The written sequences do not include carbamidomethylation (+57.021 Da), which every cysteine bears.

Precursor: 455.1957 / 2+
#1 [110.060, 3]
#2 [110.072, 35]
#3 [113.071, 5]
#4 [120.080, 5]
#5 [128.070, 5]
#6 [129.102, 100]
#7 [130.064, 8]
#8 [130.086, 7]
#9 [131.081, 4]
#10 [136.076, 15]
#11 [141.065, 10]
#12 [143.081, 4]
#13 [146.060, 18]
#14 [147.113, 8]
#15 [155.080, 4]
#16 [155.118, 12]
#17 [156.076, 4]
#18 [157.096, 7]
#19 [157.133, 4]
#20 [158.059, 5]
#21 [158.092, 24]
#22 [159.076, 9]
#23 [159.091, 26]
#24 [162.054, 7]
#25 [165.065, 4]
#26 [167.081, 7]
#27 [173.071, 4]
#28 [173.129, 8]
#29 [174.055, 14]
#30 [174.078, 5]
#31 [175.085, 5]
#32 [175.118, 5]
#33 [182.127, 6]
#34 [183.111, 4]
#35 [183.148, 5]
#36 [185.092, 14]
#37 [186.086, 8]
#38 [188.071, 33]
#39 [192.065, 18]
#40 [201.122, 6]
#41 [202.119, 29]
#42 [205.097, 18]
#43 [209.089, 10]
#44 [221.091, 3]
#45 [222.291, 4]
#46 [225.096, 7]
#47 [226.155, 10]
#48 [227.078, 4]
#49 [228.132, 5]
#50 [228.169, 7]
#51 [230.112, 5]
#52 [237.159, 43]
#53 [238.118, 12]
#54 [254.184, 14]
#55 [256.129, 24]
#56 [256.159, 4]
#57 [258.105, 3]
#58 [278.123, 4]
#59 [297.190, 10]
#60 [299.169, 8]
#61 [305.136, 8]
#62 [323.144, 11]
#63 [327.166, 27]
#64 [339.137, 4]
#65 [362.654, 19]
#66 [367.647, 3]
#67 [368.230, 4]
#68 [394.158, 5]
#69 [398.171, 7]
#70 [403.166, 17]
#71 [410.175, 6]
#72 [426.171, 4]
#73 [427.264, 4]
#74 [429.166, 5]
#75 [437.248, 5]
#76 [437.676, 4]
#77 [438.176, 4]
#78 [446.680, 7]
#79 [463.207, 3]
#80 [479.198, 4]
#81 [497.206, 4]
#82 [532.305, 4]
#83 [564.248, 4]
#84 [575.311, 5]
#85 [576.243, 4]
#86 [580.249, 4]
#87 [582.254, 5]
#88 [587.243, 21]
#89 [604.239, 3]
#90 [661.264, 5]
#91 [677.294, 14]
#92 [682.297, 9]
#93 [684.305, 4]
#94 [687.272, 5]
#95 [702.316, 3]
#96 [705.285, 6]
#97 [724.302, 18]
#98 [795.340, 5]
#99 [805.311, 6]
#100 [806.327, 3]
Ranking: none found

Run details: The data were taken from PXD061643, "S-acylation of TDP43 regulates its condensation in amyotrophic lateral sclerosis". Sample: Homo sapiens. Recorded for this sample: strain: SH-SY5Y; material: cells; genotype: control vector; extract: streptavidin pull-down. The enzyme used for digestion was trypsin. MS instrument: Q Exactive | fragmentation: HCD.